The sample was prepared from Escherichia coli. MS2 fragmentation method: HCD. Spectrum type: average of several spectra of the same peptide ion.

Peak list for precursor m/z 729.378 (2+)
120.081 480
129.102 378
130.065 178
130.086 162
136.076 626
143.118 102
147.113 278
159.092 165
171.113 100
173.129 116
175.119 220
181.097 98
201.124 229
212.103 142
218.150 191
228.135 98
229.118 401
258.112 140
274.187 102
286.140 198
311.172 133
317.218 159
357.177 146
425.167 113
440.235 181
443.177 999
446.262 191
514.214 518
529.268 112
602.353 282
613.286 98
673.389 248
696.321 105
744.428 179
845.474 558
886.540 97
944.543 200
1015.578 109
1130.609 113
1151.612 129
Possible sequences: {"(fo)-DIADAVTAAGVEVAK": "99%"}
Modifications: formylation on the N-terminus
Bonds covered: 11 of 14
Organism: Escherichia coli
Order not shown by the fragments: D1-A3, G10-V11
Annotated peaks: 443.177 = b4+ | 845.474 = y9+ | 514.214 = b5+ | 229.118 = a2+ | 129.102 = y1-H2O+ | 602.353 = y6+ | 147.113 = y1+ | 673.389 = y7+ | 201.124 = y2-NH3+ | 944.543 = y10+ | 286.140 = internal DAV | 218.150 = y2+ | 446.262 = y4+ | 744.428 = y8+ | 130.086 = y1-NH3+ | 317.218 = y3+ | 357.177 = internal ADAV | 258.112 = internal ADA | 425.167 = b4-H2O+ | 1130.609 = y12+ | 1015.578 = y11+ | 696.321 = b7-H2O+ | 143.118 = internal AV-CO | 171.113 = internal AV | 228.135 = internal AGV | 613.286 = b6+